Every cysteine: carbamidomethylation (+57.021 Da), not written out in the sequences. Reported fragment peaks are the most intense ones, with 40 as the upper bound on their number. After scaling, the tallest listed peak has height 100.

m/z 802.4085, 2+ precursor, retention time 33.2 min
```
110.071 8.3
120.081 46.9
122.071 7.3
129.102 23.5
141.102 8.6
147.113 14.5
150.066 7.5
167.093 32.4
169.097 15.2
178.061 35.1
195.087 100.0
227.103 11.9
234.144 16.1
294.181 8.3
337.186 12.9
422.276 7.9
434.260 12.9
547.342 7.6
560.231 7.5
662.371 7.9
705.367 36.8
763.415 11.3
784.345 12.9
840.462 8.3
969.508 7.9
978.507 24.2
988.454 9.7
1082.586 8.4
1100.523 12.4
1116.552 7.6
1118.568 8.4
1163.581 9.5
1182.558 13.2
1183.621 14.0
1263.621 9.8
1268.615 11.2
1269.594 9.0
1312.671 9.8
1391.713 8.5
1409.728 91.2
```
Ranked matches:
1) GHPETLEK[Formyl]FDKFK | 85%
2) anything else | 15%
PTMs: formylation on K8 | Formula: C74H110N18O22 | Theoretical neutral mass: 1602.8042 Da | Error: -1.1 ppm | Bonds covered: 8 of 12 | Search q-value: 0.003 | Measured neutral mass: 1602.802 Da | Stretches of unproven order: G1-H2, E4-T5, K8-D10
Fragment matches: 147.113 = y1 +K, 294.181 = y2 +F, 422.276 = y3 +K, 840.462 = y6 +K[Formyl]FD, 969.508 = y7 +E, 1082.586 = y8 +L, 1312.671 = y10 +ET, 1409.728 = y11 +P, 705.367 = y11++, 195.087 = b2 +GH, 129.102 = y1-H2O, 1391.713 = y11-H2O, 167.093 = a2, 227.103 = int(PE), 110.071 = immonium H, 120.081 = immonium F

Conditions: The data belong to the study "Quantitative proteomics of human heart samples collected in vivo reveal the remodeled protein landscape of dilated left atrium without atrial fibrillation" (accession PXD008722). Biological source: Homo sapiens. The sample: material: right atrium biopsy; clinical group: mitral valve regurgitation; fraction: 11. Proteins were subjected to digestion with trypsin. Mass spectrometer Q Exactive, fragmentation HCD.